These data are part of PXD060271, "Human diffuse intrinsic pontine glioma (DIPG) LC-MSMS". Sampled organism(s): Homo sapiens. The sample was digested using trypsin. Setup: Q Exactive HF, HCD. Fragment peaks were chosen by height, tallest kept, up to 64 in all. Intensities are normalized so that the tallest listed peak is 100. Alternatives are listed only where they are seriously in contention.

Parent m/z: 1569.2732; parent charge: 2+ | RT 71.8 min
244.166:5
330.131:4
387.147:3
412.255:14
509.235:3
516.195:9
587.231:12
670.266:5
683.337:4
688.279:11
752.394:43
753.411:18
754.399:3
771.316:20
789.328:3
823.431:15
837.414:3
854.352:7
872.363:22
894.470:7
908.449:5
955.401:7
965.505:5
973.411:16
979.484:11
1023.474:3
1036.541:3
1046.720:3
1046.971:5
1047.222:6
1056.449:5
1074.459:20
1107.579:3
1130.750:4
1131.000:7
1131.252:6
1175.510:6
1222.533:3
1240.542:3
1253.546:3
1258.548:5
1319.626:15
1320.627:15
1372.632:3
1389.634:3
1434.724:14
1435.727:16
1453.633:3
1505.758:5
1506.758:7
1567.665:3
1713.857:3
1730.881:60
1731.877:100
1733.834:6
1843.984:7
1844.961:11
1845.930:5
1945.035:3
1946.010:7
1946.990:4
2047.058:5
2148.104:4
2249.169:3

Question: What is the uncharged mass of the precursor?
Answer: Applying (m/z − 1.00728) × 2 yields 3136.532 Da.

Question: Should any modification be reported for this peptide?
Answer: Yes, the peptide bears acetylation on the N-terminus.

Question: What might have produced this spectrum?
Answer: (ac)-SEAGEATTTTTTTLPQAPTEAAAAAPQDPAPK
Reliability: 99%
Not ruled out: none close

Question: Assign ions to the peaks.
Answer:
- 244.166: y2
- 330.131: b3
- 387.147: b4
- 412.255: y4
- 509.235: internal PQDPA
- 516.195: b5
- 587.231: b6
- 670.266: b7-H2O
- 688.279: b7
- 752.394: y7
- 771.316: b8-H2O
- 789.328: b8
- 823.431: y8
- 872.363: b9-H2O
- 894.470: y9
- 965.505: y10
- 973.411: b10-H2O
- 1036.541: y11
- 1074.459: b11-H2O
- 1107.579: y12
- 1175.510: b12-H2O
- 1389.634: b14-H2O
- 1434.724: y15
- 1435.727: y15 isotope
- 1505.758: y16
- 1506.758: y16 isotope
- 1713.857: y18-NH3
- 1730.881: y18
- 1731.877: y18 isotope

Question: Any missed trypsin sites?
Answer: No, none.

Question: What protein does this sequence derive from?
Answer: Y-box-binding protein 3 (YBX3, P16989), residues 2 to 33.